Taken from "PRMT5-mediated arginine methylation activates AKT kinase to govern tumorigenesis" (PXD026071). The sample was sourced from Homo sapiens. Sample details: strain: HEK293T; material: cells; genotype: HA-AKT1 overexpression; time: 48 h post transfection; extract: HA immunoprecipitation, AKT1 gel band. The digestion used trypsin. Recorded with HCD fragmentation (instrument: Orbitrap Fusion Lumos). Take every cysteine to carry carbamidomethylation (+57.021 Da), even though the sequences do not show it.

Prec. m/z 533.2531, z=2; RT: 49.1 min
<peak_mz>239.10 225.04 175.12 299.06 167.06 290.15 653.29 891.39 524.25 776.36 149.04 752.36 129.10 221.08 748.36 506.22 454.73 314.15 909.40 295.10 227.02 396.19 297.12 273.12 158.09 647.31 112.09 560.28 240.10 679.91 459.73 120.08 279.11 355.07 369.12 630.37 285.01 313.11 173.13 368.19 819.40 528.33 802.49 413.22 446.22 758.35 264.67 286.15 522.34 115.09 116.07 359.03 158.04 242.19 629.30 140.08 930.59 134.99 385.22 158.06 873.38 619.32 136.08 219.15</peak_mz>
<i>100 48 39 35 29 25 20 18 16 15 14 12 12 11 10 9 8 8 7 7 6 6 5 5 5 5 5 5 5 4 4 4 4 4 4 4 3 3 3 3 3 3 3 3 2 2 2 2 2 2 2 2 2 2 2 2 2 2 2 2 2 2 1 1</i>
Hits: {"[+27.9949]-ERVFSEDR": "80%"}
Measured neutral mass: 1064.492 Da
Fragment ions: 175.12 -> y(1)+ +R | 290.15 -> y(2)+ +D | 506.22 -> y(4)+ +SE | 653.29 -> y(5)+ +F | 752.36 -> y(6)+ +V | 454.73 -> y(7)++ +R | 158.04 -> b(1)+ +[+27.9949]-E | 314.15 -> b(2)+ +R | 413.22 -> b(3)+ +V | 560.28 -> b(4)+ +F | 647.31 -> b(5)+ +S | 776.36 -> b(6)+ +E | 891.39 -> b(7)+ +D | 158.09 -> y(1)-NH3+ | 273.12 -> y(2)-NH3+ | 446.22 -> y(7)-NH3++ | 297.12 -> b(2)-NH3+ | 396.19 -> b(3)-NH3+ | 629.30 -> b(5)-H2O+ | 758.35 -> b(6)-H2O+ | 873.38 -> b(7)-H2O+ | 286.15 -> a(2)+ | 385.22 -> a(3)+ | 619.32 -> a(5)+ | 748.36 -> a(6)+ | 524.25 -> p-H2O++ | 112.09 -> immonium R-NH3 | 120.08 -> immonium F